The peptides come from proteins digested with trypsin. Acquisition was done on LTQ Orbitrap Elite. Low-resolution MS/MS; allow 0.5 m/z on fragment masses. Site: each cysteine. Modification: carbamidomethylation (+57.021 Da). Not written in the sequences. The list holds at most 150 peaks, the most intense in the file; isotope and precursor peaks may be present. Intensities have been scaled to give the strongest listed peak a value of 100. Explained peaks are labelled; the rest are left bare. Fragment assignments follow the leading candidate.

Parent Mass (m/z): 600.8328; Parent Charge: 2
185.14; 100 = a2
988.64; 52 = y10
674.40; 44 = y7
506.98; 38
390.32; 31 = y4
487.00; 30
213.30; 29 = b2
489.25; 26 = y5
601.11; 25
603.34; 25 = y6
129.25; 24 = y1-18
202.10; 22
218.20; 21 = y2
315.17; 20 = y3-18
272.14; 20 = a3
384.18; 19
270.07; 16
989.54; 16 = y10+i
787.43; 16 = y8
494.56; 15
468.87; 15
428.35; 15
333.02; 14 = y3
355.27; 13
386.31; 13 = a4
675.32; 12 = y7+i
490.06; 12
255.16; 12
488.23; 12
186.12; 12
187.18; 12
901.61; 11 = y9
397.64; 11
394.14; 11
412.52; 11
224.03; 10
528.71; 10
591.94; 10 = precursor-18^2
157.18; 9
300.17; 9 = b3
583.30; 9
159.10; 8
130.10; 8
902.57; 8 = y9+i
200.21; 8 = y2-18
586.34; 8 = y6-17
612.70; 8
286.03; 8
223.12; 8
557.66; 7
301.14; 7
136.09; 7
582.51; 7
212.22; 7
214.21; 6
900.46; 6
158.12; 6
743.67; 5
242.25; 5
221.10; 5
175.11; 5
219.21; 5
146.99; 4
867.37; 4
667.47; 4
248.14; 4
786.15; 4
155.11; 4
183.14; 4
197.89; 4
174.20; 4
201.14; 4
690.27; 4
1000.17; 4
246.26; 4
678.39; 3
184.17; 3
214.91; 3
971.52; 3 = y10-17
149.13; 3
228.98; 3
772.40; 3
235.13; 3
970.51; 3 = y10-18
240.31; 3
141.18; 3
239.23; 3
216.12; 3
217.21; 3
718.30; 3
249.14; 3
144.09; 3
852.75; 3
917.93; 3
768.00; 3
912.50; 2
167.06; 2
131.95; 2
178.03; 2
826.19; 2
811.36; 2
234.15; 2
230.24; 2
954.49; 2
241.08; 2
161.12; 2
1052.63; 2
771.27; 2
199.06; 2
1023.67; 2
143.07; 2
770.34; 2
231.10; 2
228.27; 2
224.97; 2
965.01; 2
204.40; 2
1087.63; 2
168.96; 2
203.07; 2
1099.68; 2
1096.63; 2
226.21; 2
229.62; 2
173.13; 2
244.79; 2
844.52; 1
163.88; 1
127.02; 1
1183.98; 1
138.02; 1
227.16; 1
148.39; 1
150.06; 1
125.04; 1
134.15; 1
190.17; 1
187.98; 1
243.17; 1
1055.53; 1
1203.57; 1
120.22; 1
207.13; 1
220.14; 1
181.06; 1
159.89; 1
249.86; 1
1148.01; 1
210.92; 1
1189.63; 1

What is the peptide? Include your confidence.
LVSNLANVGDAK
Estimated confidence: 0.99

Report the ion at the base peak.
m/z 185.14 is identified as a2, representing the first 2 residues (LV), charge 1+, minus CO.

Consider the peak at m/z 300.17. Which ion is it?
The peak at m/z 300.17 belongs to b3, i.e. the first 3 residues (LVS), charge 1+.